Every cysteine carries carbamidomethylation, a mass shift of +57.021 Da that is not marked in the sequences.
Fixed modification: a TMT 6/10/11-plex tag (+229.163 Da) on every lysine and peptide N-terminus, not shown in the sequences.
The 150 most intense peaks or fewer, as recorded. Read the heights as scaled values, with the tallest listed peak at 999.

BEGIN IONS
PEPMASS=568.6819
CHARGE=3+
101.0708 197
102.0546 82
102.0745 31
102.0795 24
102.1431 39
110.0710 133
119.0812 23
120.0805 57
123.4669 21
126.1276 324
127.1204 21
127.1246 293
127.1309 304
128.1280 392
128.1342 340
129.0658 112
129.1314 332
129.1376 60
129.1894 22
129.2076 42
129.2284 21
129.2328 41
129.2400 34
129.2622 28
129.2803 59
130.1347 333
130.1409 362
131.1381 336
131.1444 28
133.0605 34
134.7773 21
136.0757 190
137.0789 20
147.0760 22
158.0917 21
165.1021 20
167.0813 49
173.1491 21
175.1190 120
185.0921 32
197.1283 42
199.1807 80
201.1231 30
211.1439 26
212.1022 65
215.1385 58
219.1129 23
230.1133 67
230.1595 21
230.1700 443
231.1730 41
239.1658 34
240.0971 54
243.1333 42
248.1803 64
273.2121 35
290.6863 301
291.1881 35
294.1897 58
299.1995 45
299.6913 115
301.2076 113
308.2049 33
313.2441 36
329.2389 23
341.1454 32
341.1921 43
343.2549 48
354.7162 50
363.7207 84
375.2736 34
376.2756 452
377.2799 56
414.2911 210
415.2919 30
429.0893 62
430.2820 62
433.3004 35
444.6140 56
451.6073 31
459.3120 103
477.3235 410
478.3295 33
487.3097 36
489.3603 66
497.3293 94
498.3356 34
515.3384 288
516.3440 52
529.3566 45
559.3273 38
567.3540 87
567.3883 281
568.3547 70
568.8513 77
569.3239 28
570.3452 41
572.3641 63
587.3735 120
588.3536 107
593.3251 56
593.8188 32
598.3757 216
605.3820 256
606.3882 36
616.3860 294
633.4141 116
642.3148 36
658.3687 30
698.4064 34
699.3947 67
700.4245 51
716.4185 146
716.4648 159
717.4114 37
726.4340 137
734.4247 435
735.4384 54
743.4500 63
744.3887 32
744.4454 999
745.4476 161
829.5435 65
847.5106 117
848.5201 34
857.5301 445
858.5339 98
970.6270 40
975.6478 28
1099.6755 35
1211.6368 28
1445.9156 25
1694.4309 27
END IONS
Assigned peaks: 376.2756 y1 +K, 477.3235 y2 +T, 239.1658 y2(2+), 605.3820 y3 +Q, 734.4247 y4 +E, 847.5106 y5 +I, 301.2076 b1 +A, 414.2911 b2 +L, 515.3384 b3 +T, 616.3860 b4 +T, 744.4454 b5 +Q, 857.5301 b6 +L, 459.3120 y2-H2O, 230.1595 y2-H2O(2+), 587.3735 y3-H2O, 588.3536 y3-NH3, 294.1897 y3-H2O(2+), 716.4185 y4-H2O, 497.3293 b3-H2O, 598.3757 b4-H2O, 726.4340 b5-H2O, 273.2121 a1, 197.1283 internal LT-H2O, 212.1022 internal TQ-H2O, 215.1385 internal LT, 230.1133 internal TQ, 243.1333 internal IE, 101.0708 Imm-Q, 102.0546 Imm-E, 230.1700 intact tag, 126.1276 tag reporter, 127.1204 tag reporter, 127.1246 tag reporter, 127.1309 tag reporter, 128.1280 tag reporter, 128.1342 tag reporter, 129.1314 tag reporter, 129.1376 tag reporter, 130.1347 tag reporter, 130.1409 tag reporter, 131.1381 tag reporter, 131.1444 tag reporter, 102.0745 Imm-Q+i, 231.1730 intact tag+i, 377.2799 y1+i, 415.2919 b2+i, 478.3295 y2+i, 498.3356 b3-H2O+i, 516.3440 b3+i, 606.3882 y3+i, 745.4476 b5+i, 848.5201 y5+i, 858.5339 b6+i
Interpretation: ALTTQLIEQTK
Confidence in the match: 0.99
PTMs: only the fixed ones; Calculated monoisotopic mass: 1703.0235 Da; Mass error: +0.2 ppm; Explained intensity: 69%; Protein match: Thimet oligopeptidase (Thop1, P24155); Position in protein: 35-45; Protein's organism: Rattus norvegicus; Neutral mass: 1703.024 Da; Order taken from the database: none

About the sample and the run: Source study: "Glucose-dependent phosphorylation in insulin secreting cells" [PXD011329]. The sample was obtained from Rattus norvegicus. Experimental condition: strain: INS-1E; material: cell lysate; medium: Krebs-Ringer bicarbonate HEPES buffer; multiplexed conditions: high glucose 16.7 mM and low glucose 2.5 mM at 5, 30 and 60 min. The protease used was trypsin. Instrument used: LTQ Orbitrap Elite.